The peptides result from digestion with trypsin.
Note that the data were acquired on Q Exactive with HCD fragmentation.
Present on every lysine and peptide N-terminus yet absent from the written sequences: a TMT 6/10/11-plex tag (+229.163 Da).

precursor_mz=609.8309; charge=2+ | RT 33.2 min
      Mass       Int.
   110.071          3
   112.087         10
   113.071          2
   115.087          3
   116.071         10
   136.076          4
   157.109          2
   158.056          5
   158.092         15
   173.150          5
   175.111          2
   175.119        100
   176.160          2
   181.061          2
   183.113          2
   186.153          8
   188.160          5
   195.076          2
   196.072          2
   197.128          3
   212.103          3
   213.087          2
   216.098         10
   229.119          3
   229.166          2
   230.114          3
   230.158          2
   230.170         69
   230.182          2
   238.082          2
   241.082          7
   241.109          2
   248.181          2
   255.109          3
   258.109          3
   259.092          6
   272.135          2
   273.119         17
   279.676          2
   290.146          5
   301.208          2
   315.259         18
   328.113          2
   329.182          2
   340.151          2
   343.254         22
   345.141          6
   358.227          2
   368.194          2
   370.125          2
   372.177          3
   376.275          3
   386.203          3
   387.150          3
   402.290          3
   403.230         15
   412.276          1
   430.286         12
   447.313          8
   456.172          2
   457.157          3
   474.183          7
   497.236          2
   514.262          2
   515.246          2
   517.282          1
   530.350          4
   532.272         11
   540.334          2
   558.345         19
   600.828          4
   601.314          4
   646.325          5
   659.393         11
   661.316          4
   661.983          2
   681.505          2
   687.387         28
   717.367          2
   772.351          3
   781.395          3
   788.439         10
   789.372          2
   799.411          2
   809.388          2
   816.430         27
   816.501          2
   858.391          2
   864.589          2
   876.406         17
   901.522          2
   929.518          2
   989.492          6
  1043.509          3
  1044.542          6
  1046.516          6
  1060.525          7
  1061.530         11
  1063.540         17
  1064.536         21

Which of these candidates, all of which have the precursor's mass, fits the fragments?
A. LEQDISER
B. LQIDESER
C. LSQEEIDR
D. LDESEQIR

Answer: C
b and y ions matched to peaks: 4 for A, 4 for B, 14 for C and 4 for D.

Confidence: 0.99
Peaks accounted for:
175.119: y1
290.146: y2
403.230: y3
532.272: y4
661.316: y5
789.372: y6
876.406: y7
343.254: b1
430.286: b2
558.345: b3
687.387: b4
816.430: b5
929.518: b6
1044.542: b7
157.109: y1-H2O
158.092: y1-NH3
272.135: y2-H2O
273.119: y2-NH3
386.203: y3-NH3
514.262: y4-H2O
515.246: y4-NH3
772.351: y6-NH3
858.391: y7-H2O
412.276: b2-H2O
540.334: b3-H2O
799.411: b5-NH3
315.259: a1
402.290: a2
530.350: a3
659.393: a4
788.439: a5
901.522: a6
600.828: parent-H2O^2
601.314: parent-NH3^2
216.098: int. SQ
229.119: int. ID
230.114: int. QE-CO
241.082: int. EE-H2O
258.109: int. QE
259.092: int. EE
345.141: int. SQE
372.177: int. EEI
387.150: int. QEE
474.183: int. SQEE
112.087: imm(R-NH3)
230.170: tag ion